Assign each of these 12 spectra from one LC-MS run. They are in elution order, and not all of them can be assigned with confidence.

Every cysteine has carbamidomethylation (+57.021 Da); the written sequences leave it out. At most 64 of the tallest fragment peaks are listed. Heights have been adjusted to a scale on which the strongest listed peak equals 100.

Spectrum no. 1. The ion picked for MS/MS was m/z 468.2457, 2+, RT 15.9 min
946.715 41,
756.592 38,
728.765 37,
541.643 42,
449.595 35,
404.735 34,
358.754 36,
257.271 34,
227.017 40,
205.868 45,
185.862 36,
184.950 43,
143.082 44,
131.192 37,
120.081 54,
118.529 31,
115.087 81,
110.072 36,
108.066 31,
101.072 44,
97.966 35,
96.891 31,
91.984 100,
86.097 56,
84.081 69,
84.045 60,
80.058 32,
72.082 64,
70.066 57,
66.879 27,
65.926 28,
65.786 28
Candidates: none found

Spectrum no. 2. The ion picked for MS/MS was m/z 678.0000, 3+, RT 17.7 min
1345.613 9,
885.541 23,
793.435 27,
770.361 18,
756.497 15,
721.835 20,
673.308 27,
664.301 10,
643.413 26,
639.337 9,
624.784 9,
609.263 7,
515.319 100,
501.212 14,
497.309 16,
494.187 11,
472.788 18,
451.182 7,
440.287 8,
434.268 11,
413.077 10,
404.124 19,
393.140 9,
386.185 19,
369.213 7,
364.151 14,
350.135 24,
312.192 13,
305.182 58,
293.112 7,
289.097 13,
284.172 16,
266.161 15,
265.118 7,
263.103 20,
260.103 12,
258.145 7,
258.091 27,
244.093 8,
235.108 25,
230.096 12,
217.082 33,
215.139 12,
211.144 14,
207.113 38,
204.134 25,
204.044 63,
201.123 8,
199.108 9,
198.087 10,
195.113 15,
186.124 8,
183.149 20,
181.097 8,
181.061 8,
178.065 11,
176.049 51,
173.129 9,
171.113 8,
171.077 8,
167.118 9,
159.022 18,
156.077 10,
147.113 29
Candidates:
* [+43.0058]-CQDPCKDTVEIKPITGK (confidence 45%)
Peaks accounted for:
1345.613 9 [n/a],
885.541 23 [y8],
793.435 27 [y14++],
770.361 18 [n/a],
756.497 15 [y7],
721.835 20 [n/a],
673.308 27 [n/a],
664.301 10 [n/a],
643.413 26 [y6],
639.337 9 [n/a],
624.784 9 [n/a],
609.263 7 [n/a],
515.319 100 [y5],
501.212 14 [DPCK internal],
497.309 16 [y5-H2O],
494.187 11 [n/a],
472.788 18 [n/a],
451.182 7 [n/a],
440.287 8 [KPIT internal],
434.268 11 [y8-H2O++],
413.077 10 [n/a],
404.124 19 [n/a],
393.140 9 [n/a],
386.185 19 [PCK internal],
369.213 7 [PITG internal],
364.151 14 [n/a],
350.135 24 [n/a],
312.192 13 [PIT internal],
305.182 58 [y3],
293.112 7 [n/a],
289.097 13 [n/a],
284.172 16 [n/a],
266.161 15 [n/a],
265.118 7 [n/a],
263.103 20 [n/a],
260.103 12 [n/a],
258.145 7 [n/a],
258.091 27 [n/a],
244.093 8 [n/a],
235.108 25 [n/a],
230.096 12 [n/a],
217.082 33 [n/a],
215.139 12 [n/a],
211.144 14 [n/a],
207.113 38 [n/a],
204.134 25 [y2],
204.044 63 [b1],
201.123 8 [y4-NH3++],
199.108 9 [n/a],
198.087 10 [n/a],
195.113 15 [n/a],
186.124 8 [y2-H2O],
183.149 20 [n/a],
181.097 8 [n/a],
181.061 8 [n/a],
178.065 11 [n/a],
176.049 51 [a1],
173.129 9 [n/a],
171.113 8 [n/a],
171.077 8 [n/a],
167.118 9 [n/a],
159.022 18 [n/a],
156.077 10 [n/a],
147.113 29 [y1]

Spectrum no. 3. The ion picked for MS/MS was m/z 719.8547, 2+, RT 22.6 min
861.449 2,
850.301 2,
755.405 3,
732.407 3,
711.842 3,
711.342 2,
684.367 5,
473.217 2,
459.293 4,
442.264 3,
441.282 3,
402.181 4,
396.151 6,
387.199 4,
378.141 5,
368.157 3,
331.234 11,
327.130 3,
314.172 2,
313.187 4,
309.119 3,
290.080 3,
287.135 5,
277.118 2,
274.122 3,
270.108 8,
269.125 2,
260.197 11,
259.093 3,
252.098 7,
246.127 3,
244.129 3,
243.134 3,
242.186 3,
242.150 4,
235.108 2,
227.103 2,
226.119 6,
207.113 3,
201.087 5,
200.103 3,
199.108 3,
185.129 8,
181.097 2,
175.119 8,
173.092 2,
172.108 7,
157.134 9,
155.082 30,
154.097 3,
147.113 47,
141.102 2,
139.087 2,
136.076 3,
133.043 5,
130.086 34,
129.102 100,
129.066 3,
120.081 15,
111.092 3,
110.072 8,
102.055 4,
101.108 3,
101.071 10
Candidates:
* [+43.0058]-KDGSFECIQAIK (confidence 90%)
Formula: C61H99N17O21S | Mass error: +1.8 ppm | Order not fixed by the main ion series: G3-F5, C7-I8
Peaks accounted for:
861.449 2 [y7],
850.301 2 [b7-NH3],
755.405 3 [n/a],
732.407 3 [y6],
711.842 3 [parent-NH3++ isotope],
711.342 2 [parent-NH3++],
684.367 5 [n/a],
473.217 2 [CIQA internal],
459.293 4 [y4],
442.264 3 [y4-NH3],
441.282 3 [y4-H2O],
402.181 4 [CIQ internal],
396.151 6 [n/a],
387.199 4 [n/a],
378.141 5 [n/a],
368.157 3 [n/a],
331.234 11 [y3],
327.130 3 [b3-NH3],
314.172 2 [n/a],
313.187 4 [IQA internal],
309.119 3 [n/a],
290.080 3 [n/a],
287.135 5 [b2],
277.118 2 [n/a],
274.122 3 [n/a],
270.108 8 [b2-NH3],
269.125 2 [b2-H2O],
260.197 11 [y2],
259.093 3 [n/a],
252.098 7 [n/a],
246.127 3 [n/a],
244.129 3 [n/a],
243.134 3 [n/a],
242.186 3 [y2-H2O],
242.150 4 [n/a],
235.108 2 [n/a],
227.103 2 [n/a],
226.119 6 [n/a],
207.113 3 [n/a],
201.087 5 [n/a],
200.103 3 [n/a],
199.108 3 [n/a],
185.129 8 [n/a],
181.097 2 [n/a],
175.119 8 [n/a],
173.092 2 [n/a],
172.108 7 [b1],
157.134 9 [n/a],
155.082 30 [n/a],
154.097 3 [n/a],
147.113 47 [y1],
141.102 2 [n/a],
139.087 2 [n/a],
136.076 3 [n/a],
133.043 5 [imm(C(cam))],
130.086 34 [y1-NH3],
129.102 100 [y1-H2O],
129.066 3 [n/a],
120.081 15 [imm(F)],
111.092 3 [n/a],
110.072 8 [n/a],
102.055 4 [imm(E)],
101.108 3 [imm(K)],
101.071 10 [imm(Q)]

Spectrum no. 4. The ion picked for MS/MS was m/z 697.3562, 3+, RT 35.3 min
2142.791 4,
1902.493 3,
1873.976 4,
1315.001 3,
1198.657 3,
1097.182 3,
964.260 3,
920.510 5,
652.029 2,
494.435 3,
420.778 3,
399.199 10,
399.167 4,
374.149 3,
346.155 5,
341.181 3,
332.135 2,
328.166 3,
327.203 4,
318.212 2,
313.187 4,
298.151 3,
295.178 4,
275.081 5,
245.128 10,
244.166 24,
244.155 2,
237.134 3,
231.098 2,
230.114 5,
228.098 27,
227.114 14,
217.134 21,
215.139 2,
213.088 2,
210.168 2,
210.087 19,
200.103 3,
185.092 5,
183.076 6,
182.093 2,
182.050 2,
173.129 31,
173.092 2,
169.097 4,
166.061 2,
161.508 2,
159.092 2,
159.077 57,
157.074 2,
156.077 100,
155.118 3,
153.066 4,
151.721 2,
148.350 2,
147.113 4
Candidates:
* GTSLCGGVIVHPDWVITAAH (confidence 70%)
Peaks accounted for:
2142.791 4 [n/a],
1902.493 3 [n/a],
1873.976 4 [n/a],
1315.001 3 [n/a],
1198.657 3 [n/a],
1097.182 3 [n/a],
964.260 3 [n/a],
920.510 5 [n/a],
652.029 2 [n/a],
494.435 3 [n/a],
420.778 3 [n/a],
399.199 10 [y4],
399.167 4 [PDW internal],
374.149 3 [CGGV internal],
346.155 5 [n/a],
341.181 3 [b4-H2O],
332.135 2 [n/a],
328.166 3 [n/a],
327.203 4 [GGVI internal],
318.212 2 [n/a],
313.187 4 [n/a],
298.151 3 [y3],
295.178 4 [n/a],
275.081 5 [CGG internal],
245.128 10 [n/a],
244.166 24 [n/a],
244.155 2 [n/a],
237.134 3 [VH internal],
231.098 2 [n/a],
230.114 5 [n/a],
228.098 27 [b3-H2O],
227.114 14 [y2],
217.134 21 [n/a],
215.139 2 [IT internal],
213.088 2 [PD internal],
210.168 2 [n/a],
210.087 19 [n/a],
200.103 3 [y4++],
185.092 5 [PD-CO internal],
183.076 6 [n/a],
182.093 2 [n/a],
182.050 2 [n/a],
173.129 31 [n/a],
173.092 2 [TA internal],
169.097 4 [n/a],
166.061 2 [n/a],
161.508 2 [n/a],
159.092 2 [imm(W)],
159.077 57 [b2],
157.074 2 [n/a],
156.077 100 [y1],
155.118 3 [n/a],
153.066 4 [n/a],
151.721 2 [n/a],
148.350 2 [n/a],
147.113 4 [n/a]

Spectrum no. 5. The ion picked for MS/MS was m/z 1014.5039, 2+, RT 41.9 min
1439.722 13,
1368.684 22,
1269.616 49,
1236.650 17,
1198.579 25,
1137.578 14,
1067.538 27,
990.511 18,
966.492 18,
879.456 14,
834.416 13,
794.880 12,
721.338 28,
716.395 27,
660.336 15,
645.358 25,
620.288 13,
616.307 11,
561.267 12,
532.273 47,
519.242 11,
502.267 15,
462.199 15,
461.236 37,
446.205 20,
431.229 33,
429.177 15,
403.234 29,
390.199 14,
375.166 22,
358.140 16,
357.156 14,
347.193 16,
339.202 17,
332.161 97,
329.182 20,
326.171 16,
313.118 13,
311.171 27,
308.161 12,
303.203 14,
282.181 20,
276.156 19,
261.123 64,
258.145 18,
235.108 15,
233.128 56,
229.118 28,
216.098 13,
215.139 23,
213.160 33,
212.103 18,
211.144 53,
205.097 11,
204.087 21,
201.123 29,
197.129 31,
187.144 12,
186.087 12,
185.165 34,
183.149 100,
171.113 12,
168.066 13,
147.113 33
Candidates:
* LTNPYAVAMTSYALANAEK (confidence 90%)
Formula: C90H142N22O29S | Mass error: -5.0 ppm | Order not fixed by the main ion series: L1-T2, P4-Y5
Peaks accounted for:
1439.722 13 [y14],
1368.684 22 [y13],
1269.616 49 [y12],
1236.650 17 [n/a],
1198.579 25 [y11],
1137.578 14 [n/a],
1067.538 27 [y10],
990.511 18 [n/a],
966.492 18 [y9],
879.456 14 [y8],
834.416 13 [n/a],
794.880 12 [n/a],
721.338 28 [n/a],
716.395 27 [y7],
660.336 15 [b6],
645.358 25 [y6],
620.288 13 [n/a],
616.307 11 [n/a],
561.267 12 [n/a],
532.273 47 [y5],
519.242 11 [n/a],
502.267 15 [PYAVA internal],
462.199 15 [n/a],
461.236 37 [y4],
446.205 20 [NPYA internal],
431.229 33 [PYAV internal],
429.177 15 [n/a],
403.234 29 [n/a],
390.199 14 [n/a],
375.166 22 [NPY internal],
358.140 16 [n/a],
357.156 14 [n/a],
347.193 16 [y3],
339.202 17 [n/a],
332.161 97 [PYA internal],
329.182 20 [b3],
326.171 16 [n/a],
313.118 13 [n/a],
311.171 27 [b3-H2O],
308.161 12 [n/a],
303.203 14 [n/a],
282.181 20 [n/a],
276.156 19 [y2],
261.123 64 [n/a],
258.145 18 [y2-H2O],
235.108 15 [n/a],
233.128 56 [n/a],
229.118 28 [n/a],
216.098 13 [n/a],
215.139 23 [b2],
213.160 33 [n/a],
212.103 18 [n/a],
211.144 53 [n/a],
205.097 11 [n/a],
204.087 21 [n/a],
201.123 29 [n/a],
197.129 31 [b2-H2O],
187.144 12 [a2],
186.087 12 [n/a],
185.165 34 [n/a],
183.149 100 [n/a],
171.113 12 [n/a],
168.066 13 [n/a],
147.113 33 [y1]

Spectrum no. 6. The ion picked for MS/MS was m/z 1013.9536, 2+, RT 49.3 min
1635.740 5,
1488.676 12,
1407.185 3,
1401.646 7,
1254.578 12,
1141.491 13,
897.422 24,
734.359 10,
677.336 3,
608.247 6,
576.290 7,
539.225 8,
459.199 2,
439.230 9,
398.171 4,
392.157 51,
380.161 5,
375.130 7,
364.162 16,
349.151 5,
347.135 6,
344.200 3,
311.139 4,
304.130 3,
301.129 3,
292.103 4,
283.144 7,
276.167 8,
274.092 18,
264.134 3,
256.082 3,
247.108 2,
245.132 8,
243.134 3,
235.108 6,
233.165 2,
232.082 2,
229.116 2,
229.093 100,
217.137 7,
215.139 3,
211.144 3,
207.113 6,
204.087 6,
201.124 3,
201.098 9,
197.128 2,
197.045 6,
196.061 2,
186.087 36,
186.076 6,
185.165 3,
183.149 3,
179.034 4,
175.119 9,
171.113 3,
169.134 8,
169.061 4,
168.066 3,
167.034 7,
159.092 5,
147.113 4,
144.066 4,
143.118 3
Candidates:
* [+43.0058]-GQYFSFLEDYGTHYTR (confidence 80%)
Peaks accounted for:
1635.740 5 [y13],
1488.676 12 [y12],
1407.185 3 [n/a],
1401.646 7 [y11],
1254.578 12 [y10],
1141.491 13 [y9],
897.422 24 [y7],
734.359 10 [y6],
677.336 3 [y5],
608.247 6 [b5-H2O],
576.290 7 [y4],
539.225 8 [b4],
459.199 2 [YGTH internal],
439.230 9 [y3],
398.171 4 [YFS internal],
392.157 51 [b3],
380.161 5 [YFS-H2O internal],
375.130 7 [b3-NH3],
364.162 16 [a3],
349.151 5 [n/a],
347.135 6 [n/a],
344.200 3 [n/a],
311.139 4 [YF internal],
304.130 3 [n/a],
301.129 3 [HY internal],
292.103 4 [n/a],
283.144 7 [YF-CO internal],
276.167 8 [y2],
274.092 18 [n/a],
264.134 3 [n/a],
256.082 3 [n/a],
247.108 2 [n/a],
245.132 8 [n/a],
243.134 3 [LE internal],
235.108 6 [FS internal],
233.165 2 [n/a],
232.082 2 [n/a],
229.116 2 [n/a],
229.093 100 [b2],
217.137 7 [n/a],
215.139 3 [LE-CO internal],
211.144 3 [n/a],
207.113 6 [FS-CO internal],
204.087 6 [n/a],
201.124 3 [n/a],
201.098 9 [a2],
197.128 2 [n/a],
197.045 6 [n/a],
196.061 2 [n/a],
186.087 36 [n/a],
186.076 6 [n/a],
185.165 3 [n/a],
183.149 3 [n/a],
179.034 4 [n/a],
175.119 9 [y1],
171.113 3 [n/a],
169.134 8 [n/a],
169.061 4 [n/a],
168.066 3 [n/a],
167.034 7 [n/a],
159.092 5 [n/a],
147.113 4 [n/a],
144.066 4 [n/a],
143.118 3 [n/a]

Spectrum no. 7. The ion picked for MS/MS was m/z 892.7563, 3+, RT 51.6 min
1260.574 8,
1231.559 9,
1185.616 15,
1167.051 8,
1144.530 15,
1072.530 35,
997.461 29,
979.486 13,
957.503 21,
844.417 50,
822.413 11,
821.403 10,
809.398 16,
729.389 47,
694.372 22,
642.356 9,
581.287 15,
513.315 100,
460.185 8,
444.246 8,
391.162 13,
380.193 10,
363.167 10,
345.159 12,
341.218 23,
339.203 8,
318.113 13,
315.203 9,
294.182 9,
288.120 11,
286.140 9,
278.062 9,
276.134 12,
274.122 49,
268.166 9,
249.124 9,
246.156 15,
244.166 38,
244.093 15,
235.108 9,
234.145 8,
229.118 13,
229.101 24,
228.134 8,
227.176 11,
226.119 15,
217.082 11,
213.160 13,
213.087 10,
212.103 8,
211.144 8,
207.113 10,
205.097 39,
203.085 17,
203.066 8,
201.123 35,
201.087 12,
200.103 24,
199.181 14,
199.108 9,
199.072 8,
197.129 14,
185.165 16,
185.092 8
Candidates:
* AAMADTFLEHMCLLDIDSEPAVAR (confidence 90%)
Formula: C114H182N30O38S3 | Mass error: +2.9 ppm | Order not fixed by the main ion series: A1-M3, T6-L13, P20-V22, A23-R24
Peaks accounted for:
1260.574 8 [n/a],
1231.559 9 [n/a],
1185.616 15 [y11],
1167.051 8 [n/a],
1144.530 15 [n/a],
1072.530 35 [y10],
997.461 29 [n/a],
979.486 13 [n/a],
957.503 21 [y9],
844.417 50 [y8],
822.413 11 [n/a],
821.403 10 [n/a],
809.398 16 [n/a],
729.389 47 [y7],
694.372 22 [n/a],
642.356 9 [y6],
581.287 15 [n/a],
513.315 100 [y5],
460.185 8 [b5],
444.246 8 [n/a],
391.162 13 [n/a],
380.193 10 [LEH internal],
363.167 10 [n/a],
345.159 12 [b4],
341.218 23 [n/a],
339.203 8 [PAVA internal],
318.113 13 [MAD internal],
315.203 9 [n/a],
294.182 9 [n/a],
288.120 11 [ADT internal],
286.140 9 [n/a],
278.062 9 [n/a],
276.134 12 [n/a],
274.122 49 [b3],
268.166 9 [PAV internal],
249.124 9 [n/a],
246.156 15 [y2],
244.166 38 [n/a],
244.093 15 [n/a],
235.108 9 [n/a],
234.145 8 [n/a],
229.118 13 [n/a],
229.101 24 [n/a],
228.134 8 [n/a],
227.176 11 [n/a],
226.119 15 [n/a],
217.082 11 [n/a],
213.160 13 [n/a],
213.087 10 [n/a],
212.103 8 [n/a],
211.144 8 [n/a],
207.113 10 [n/a],
205.097 39 [n/a],
203.085 17 [n/a],
203.066 8 [n/a],
201.123 35 [n/a],
201.087 12 [n/a],
200.103 24 [n/a],
199.181 14 [n/a],
199.108 9 [n/a],
199.072 8 [n/a],
197.129 14 [n/a],
185.165 16 [n/a],
185.092 8 [n/a]

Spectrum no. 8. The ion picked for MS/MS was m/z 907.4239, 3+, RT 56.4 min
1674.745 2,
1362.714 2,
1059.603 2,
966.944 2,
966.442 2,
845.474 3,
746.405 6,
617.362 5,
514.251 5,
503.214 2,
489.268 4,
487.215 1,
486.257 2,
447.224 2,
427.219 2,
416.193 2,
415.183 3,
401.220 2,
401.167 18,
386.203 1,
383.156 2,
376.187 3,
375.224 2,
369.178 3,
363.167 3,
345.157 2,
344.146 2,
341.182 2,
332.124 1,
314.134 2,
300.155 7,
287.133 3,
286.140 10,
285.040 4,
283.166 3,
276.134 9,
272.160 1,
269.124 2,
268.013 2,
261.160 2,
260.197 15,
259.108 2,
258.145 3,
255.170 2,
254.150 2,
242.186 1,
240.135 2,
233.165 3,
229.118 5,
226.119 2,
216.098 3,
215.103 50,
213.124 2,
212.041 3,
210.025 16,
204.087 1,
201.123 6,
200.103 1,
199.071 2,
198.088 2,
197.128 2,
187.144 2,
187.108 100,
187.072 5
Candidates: unassigned

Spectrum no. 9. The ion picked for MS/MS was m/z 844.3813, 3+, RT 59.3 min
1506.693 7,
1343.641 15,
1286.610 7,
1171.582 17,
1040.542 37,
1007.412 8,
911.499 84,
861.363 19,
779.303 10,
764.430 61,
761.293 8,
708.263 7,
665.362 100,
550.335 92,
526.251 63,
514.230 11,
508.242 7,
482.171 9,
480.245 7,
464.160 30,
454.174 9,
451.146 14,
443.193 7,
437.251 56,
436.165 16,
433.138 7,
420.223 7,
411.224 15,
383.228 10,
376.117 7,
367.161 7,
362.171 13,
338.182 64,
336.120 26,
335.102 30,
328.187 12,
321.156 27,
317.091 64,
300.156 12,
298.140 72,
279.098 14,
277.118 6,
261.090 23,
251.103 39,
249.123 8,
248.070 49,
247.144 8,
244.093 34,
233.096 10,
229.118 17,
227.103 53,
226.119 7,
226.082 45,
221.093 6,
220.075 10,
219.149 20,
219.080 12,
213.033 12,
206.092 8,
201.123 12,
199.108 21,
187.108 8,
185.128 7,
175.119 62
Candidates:
* SCSFPEALDYGDM[+15.9949]EFVDIVYR isolated at M+2 (confidence 90%)
Formula: C112H161N25O38S2 | Order not fixed by the main ion series: S1-C2, P5-E6, L8-D9, Y10-M13
Peaks accounted for:
1506.693 7 [n/a],
1343.641 15 [n/a],
1286.610 7 [n/a],
1171.582 17 [n/a],
1040.542 37 [y8],
1007.412 8 [b9],
911.499 84 [y7],
861.363 19 [n/a],
779.303 10 [b7],
764.430 61 [y6],
761.293 8 [b7-H2O],
708.263 7 [b6],
665.362 100 [y5],
550.335 92 [y4],
526.251 63 [PEALD internal],
514.230 11 [n/a],
508.242 7 [n/a],
482.171 9 [b4],
480.245 7 [n/a],
464.160 30 [b4-H2O],
454.174 9 [a4],
451.146 14 [DYGD internal],
443.193 7 [n/a],
437.251 56 [y3],
436.165 16 [n/a],
433.138 7 [n/a],
420.223 7 [y3-NH3],
411.224 15 [PEAL internal],
383.228 10 [n/a],
376.117 7 [n/a],
367.161 7 [n/a],
362.171 13 [FVD internal],
338.182 64 [y2],
336.120 26 [DYG internal],
335.102 30 [b3],
328.187 12 [VDI internal],
321.156 27 [y2-NH3],
317.091 64 [b3-H2O],
300.156 12 [ALD internal],
298.140 72 [PEA internal],
279.098 14 [DY internal],
277.118 6 [EF internal],
261.090 23 [n/a],
251.103 39 [DY-CO internal],
249.123 8 [EF-CO internal],
248.070 49 [b2],
247.144 8 [FV internal],
244.093 34 [n/a],
233.096 10 [n/a],
229.118 17 [LD internal],
227.103 53 [PE internal],
226.119 7 [n/a],
226.082 45 [n/a],
221.093 6 [YG internal],
220.075 10 [a2],
219.149 20 [FV-CO internal],
219.080 12 [n/a],
213.033 12 [n/a],
206.092 8 [n/a],
201.123 12 [LD-CO internal],
199.108 21 [PE-CO internal],
187.108 8 [n/a],
185.128 7 [AL internal],
175.119 62 [y1]

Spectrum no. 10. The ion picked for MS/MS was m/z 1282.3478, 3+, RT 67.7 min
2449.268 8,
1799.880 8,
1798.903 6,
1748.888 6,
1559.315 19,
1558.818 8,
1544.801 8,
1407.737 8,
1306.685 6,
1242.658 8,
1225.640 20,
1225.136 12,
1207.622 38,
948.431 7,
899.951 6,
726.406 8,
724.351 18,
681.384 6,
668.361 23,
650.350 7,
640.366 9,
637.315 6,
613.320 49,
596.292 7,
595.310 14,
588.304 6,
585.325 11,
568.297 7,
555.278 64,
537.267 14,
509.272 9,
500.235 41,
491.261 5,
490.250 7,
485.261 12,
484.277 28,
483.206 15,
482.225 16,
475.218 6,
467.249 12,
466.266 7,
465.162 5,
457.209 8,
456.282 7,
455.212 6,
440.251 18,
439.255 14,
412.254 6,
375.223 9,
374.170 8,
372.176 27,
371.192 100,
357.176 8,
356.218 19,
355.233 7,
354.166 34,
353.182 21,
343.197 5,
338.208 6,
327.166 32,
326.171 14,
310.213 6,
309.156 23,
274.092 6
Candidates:
* IQEIEIPTQLDIPEFTILGFHTVPATTISFDDIK isolated at M+3 (confidence 85%)
Formula: C178H277N39O55 | Order not fixed by the main ion series: I1-E3, P7-I12, P13-L18, G19-F20, P24-I28, D32-K34
Peaks accounted for:
2449.268 8 [y22],
1799.880 8 [n/a],
1798.903 6 [n/a],
1748.888 6 [y16],
1559.315 19 [y28++ isotope],
1558.818 8 [y28++],
1544.801 8 [y14],
1407.737 8 [y13],
1306.685 6 [y12],
1242.658 8 [n/a],
1225.640 20 [y22++ isotope],
1225.136 12 [y22++],
1207.622 38 [y11],
948.431 7 [n/a],
899.951 6 [n/a],
726.406 8 [b6],
724.351 18 [y6],
681.384 6 [n/a],
668.361 23 [PTQLDI internal],
650.350 7 [n/a],
640.366 9 [n/a],
637.315 6 [y5],
613.320 49 [b5],
596.292 7 [b5-NH3],
595.310 14 [b5-H2O],
588.304 6 [PEFTI internal],
585.325 11 [a5],
568.297 7 [n/a],
555.278 64 [PTQLD internal],
537.267 14 [n/a],
509.272 9 [n/a],
500.235 41 [QEIE internal],
491.261 5 [n/a],
490.250 7 [y4],
485.261 12 [EIEI internal],
484.277 28 [b4],
483.206 15 [n/a],
482.225 16 [n/a],
475.218 6 [PEFT internal],
467.249 12 [b4-NH3],
466.266 7 [b4-H2O],
465.162 5 [SFDD internal],
457.209 8 [n/a],
456.282 7 [a4],
455.212 6 [DIPE internal],
440.251 18 [IPTQ internal],
439.255 14 [LDIP internal],
412.254 6 [n/a],
375.223 9 [y3],
374.170 8 [PEF internal],
372.176 27 [EIE internal],
371.192 100 [b3],
357.176 8 [QLD internal],
356.218 19 [IEI internal],
355.233 7 [n/a],
354.166 34 [b3-NH3],
353.182 21 [b3-H2O],
343.197 5 [a3],
338.208 6 [IEI-H2O internal],
327.166 32 [PTQ internal],
326.171 14 [DIP internal],
310.213 6 [n/a],
309.156 23 [PTQ-H2O internal],
274.092 6 [n/a]

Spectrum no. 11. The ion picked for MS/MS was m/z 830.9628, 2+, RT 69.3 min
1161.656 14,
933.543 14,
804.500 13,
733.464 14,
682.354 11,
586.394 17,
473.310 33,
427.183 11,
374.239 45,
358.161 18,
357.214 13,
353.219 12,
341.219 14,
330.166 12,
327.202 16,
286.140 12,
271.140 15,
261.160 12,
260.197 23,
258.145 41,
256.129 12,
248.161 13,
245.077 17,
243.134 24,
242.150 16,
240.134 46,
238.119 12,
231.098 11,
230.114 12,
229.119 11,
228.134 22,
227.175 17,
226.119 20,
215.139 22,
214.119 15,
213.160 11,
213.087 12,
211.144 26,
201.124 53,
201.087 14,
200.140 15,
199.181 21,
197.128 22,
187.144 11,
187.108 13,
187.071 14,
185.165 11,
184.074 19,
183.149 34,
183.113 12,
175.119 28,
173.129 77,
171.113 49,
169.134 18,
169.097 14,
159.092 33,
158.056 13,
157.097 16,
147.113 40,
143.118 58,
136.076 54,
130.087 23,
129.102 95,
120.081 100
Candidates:
* AVSLEDLEAFLVNLK (confidence 99%)
Formula: C76H125N17O24 | Mass error: +1.6 ppm | Order not fixed by the main ion series: A1-V2, L4-E5, D6-L7
Peaks accounted for:
1161.656 14 [y10],
933.543 14 [y8],
804.500 13 [y7],
733.464 14 [y6],
682.354 11 [n/a],
586.394 17 [y5],
473.310 33 [y4],
427.183 11 [n/a],
374.239 45 [y3],
358.161 18 [LED internal],
357.214 13 [y3-NH3],
353.219 12 [b4-H2O],
341.219 14 [n/a],
330.166 12 [SLE internal],
327.202 16 [LVN internal],
286.140 12 [n/a],
271.140 15 [n/a],
261.160 12 [n/a],
260.197 23 [y2],
258.145 41 [b3],
256.129 12 [n/a],
248.161 13 [n/a],
245.077 17 [n/a],
243.134 24 [n/a],
242.150 16 [n/a],
240.134 46 [b3-H2O],
238.119 12 [n/a],
231.098 11 [n/a],
230.114 12 [n/a],
229.119 11 [n/a],
228.134 22 [n/a],
227.175 17 [n/a],
226.119 20 [n/a],
215.139 22 [n/a],
214.119 15 [n/a],
213.160 11 [n/a],
213.087 12 [n/a],
211.144 26 [n/a],
201.124 53 [n/a],
201.087 14 [n/a],
200.140 15 [n/a],
199.181 21 [n/a],
197.128 22 [n/a],
187.144 11 [n/a],
187.108 13 [n/a],
187.071 14 [n/a],
185.165 11 [n/a],
184.074 19 [n/a],
183.149 34 [n/a],
183.113 12 [n/a],
175.119 28 [n/a],
173.129 77 [n/a],
171.113 49 [b2],
169.134 18 [n/a],
169.097 14 [n/a],
159.092 33 [n/a],
158.056 13 [n/a],
157.097 16 [n/a],
147.113 40 [y1],
143.118 58 [a2],
136.076 54 [n/a],
130.087 23 [y1-NH3],
129.102 95 [y1-H2O],
120.081 100 [imm(F)]

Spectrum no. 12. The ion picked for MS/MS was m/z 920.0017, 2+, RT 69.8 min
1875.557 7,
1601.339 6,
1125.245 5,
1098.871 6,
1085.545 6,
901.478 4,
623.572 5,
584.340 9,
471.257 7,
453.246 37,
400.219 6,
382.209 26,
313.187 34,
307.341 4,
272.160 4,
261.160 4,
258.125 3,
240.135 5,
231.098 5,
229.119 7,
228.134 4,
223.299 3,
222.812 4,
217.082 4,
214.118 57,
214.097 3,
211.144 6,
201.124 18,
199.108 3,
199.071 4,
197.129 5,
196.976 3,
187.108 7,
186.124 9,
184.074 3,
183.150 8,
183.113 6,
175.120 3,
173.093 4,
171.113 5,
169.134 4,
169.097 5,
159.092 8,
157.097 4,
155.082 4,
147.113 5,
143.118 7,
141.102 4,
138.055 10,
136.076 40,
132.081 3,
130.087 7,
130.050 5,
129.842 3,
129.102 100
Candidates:
* [+43.0058]-GIVSALAVPLLEEENNK (confidence 90%)
Formula: C80H135N21O28 | Mass error: +5.6 ppm | Order not fixed by the main ion series: G1-I2, A7-V8, P9-N16
Peaks accounted for:
1875.557 7 [n/a],
1601.339 6 [n/a],
1125.245 5 [n/a],
1098.871 6 [n/a],
1085.545 6 [y9],
901.478 4 [n/a],
623.572 5 [n/a],
584.340 9 [b6],
471.257 7 [b5],
453.246 37 [b5-H2O],
400.219 6 [b4],
382.209 26 [b4-H2O],
313.187 34 [b3],
307.341 4 [n/a],
272.160 4 [SAL internal],
261.160 4 [n/a],
258.125 3 [n/a],
240.135 5 [n/a],
231.098 5 [n/a],
229.119 7 [n/a],
228.134 4 [n/a],
223.299 3 [n/a],
222.812 4 [n/a],
217.082 4 [n/a],
214.118 57 [b2],
214.097 3 [n/a],
211.144 6 [n/a],
201.124 18 [n/a],
199.108 3 [n/a],
199.071 4 [n/a],
197.129 5 [n/a],
196.976 3 [n/a],
187.108 7 [n/a],
186.124 9 [a2],
184.074 3 [n/a],
183.150 8 [n/a],
183.113 6 [n/a],
175.120 3 [n/a],
173.093 4 [n/a],
171.113 5 [n/a],
169.134 4 [n/a],
169.097 5 [n/a],
159.092 8 [n/a],
157.097 4 [n/a],
155.082 4 [n/a],
147.113 5 [y1],
143.118 7 [n/a],
141.102 4 [n/a],
138.055 10 [n/a],
136.076 40 [n/a],
132.081 3 [n/a],
130.087 7 [y1-NH3],
130.050 5 [n/a],
129.842 3 [n/a],
129.102 100 [y1-H2O]

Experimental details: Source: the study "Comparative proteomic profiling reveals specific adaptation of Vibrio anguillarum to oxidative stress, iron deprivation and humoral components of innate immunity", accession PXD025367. Recorded for this sample: organism: Vibrio anguillarum. Proteins were cut into peptides with trypsin. Fragmentation: HCD; instrument: Q Exactive.